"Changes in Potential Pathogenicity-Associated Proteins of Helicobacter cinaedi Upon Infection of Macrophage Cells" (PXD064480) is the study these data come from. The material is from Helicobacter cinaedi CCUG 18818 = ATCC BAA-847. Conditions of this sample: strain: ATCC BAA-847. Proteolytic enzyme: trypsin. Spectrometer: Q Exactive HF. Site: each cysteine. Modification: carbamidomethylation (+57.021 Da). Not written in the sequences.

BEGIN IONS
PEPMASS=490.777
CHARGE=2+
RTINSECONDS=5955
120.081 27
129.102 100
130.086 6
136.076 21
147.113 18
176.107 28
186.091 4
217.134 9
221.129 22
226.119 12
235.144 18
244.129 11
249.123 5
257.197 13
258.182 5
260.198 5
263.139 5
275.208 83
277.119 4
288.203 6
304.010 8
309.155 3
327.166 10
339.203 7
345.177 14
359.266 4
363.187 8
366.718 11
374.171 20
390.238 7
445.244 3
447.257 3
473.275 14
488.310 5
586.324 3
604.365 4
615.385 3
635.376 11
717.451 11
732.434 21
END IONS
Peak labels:
147.11	y1 +K
260.20	y2 +L
359.27	y3 +V
488.31	y4 +E
635.38	y5 +F
732.43	y6 +P
366.72	y6^2
249.12	b2 +FT
129.10	y1-H2O
130.09	y1-NH3
221.13	a2
374.17	int. PFE
586.32	int. PFEVL
120.08	immonium F
Proposed peptide: FTPFEVLK
ID confidence: 99%
PTMs: none
Molecular formula: C49H73N9O12
Cleavages seen: 6 of 7
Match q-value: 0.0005
From protein: Aspartate/glutamate leucyltransferase (bpt, A0AAI8MN05)
Residues: 218-225
Observed mass: 979.539 Da